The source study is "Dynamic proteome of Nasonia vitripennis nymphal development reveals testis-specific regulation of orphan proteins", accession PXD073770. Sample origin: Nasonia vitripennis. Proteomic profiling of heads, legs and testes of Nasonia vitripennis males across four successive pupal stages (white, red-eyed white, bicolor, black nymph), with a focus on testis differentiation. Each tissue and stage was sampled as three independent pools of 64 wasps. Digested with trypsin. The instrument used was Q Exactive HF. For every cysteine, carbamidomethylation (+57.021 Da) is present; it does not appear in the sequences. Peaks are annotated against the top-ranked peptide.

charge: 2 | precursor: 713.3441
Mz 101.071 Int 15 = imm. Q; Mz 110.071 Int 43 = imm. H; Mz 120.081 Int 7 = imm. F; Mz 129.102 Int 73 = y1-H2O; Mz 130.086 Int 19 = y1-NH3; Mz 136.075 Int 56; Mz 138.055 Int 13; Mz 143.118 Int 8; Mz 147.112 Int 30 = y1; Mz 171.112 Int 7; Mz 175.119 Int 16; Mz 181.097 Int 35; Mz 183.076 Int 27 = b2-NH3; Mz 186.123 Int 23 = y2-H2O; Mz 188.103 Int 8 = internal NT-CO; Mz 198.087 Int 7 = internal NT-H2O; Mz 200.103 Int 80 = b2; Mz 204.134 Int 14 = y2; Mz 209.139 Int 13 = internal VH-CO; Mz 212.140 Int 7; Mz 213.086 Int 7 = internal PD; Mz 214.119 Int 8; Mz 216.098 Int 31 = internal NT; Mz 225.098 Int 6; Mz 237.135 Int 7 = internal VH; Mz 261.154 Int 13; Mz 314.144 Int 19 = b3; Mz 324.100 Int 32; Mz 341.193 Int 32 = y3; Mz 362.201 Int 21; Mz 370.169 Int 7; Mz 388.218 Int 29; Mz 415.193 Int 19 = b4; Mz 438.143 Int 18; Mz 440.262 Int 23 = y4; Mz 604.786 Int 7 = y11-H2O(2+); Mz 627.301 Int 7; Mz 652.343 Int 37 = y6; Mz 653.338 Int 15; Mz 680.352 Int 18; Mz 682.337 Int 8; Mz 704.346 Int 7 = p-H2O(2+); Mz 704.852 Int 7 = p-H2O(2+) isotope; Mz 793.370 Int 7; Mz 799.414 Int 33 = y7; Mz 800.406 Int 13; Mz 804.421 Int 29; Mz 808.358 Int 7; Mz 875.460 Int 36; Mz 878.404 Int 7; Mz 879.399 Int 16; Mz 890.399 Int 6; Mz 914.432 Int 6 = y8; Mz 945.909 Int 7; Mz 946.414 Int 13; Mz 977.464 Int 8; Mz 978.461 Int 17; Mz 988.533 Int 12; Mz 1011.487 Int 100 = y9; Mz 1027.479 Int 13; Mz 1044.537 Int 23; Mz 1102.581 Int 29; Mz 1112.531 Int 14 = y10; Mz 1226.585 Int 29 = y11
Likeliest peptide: AQNTPDFPDVHGK
Assignment confidence: secure, 99%
Mods: none
Chemical formula: C62H92N18O21
Intensity explained: 57%
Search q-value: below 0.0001
Protein match: PCI domain-containing protein (A0A7M7M1Y4)
Location: 216-228
Organism: Nasonia vitripennis
Measured neutral mass: 1424.674 Da
Looks chimeric with: YCNLASQNITNK, 2+, precursor 713.34. Ions: 261.154 = y2; 324.100 = b2; 362.201 = y3; 438.143 = b3; 804.421 = y7; 875.460 = y8; 1102.581 = y10